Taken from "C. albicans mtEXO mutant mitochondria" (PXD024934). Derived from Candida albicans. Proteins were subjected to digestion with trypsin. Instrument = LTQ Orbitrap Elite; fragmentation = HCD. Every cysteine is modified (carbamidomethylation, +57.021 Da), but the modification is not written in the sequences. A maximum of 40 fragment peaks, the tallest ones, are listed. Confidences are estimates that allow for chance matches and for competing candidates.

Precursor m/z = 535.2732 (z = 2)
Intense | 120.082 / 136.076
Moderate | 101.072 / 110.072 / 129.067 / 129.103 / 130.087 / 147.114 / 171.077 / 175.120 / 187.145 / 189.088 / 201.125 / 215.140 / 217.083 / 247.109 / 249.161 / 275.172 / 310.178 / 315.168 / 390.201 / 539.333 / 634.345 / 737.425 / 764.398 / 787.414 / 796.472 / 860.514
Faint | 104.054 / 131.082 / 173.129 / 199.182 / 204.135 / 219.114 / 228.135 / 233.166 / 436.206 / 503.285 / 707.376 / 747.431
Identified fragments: 147.114 y1 +K, 204.135 y2 +G, 275.172 y3 +A, 390.201 y4 +D, 503.285 y5 +I, 707.376 y7 +GF, 764.398 y8 +G, 129.103 y1-H2O, 130.087 y1-NH3, 131.082 a2, 120.082 Imm-F
Hits:
  GTFGGFIDAGK (high, 99%)
Modified residues: none; Chemical formula: C49H72N12O15; Calculated mass: 1068.5240 Da; Intensity explained: 36%; Bond coverage: 7 of 10; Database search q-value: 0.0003; Protein match: Mitochondrial thiamine pyrophosphate carrier 1 (LEU5, A0A1D8PG00); Position in protein: 101-111; Residues whose order the peaks leave open: G1-F3, G5-F6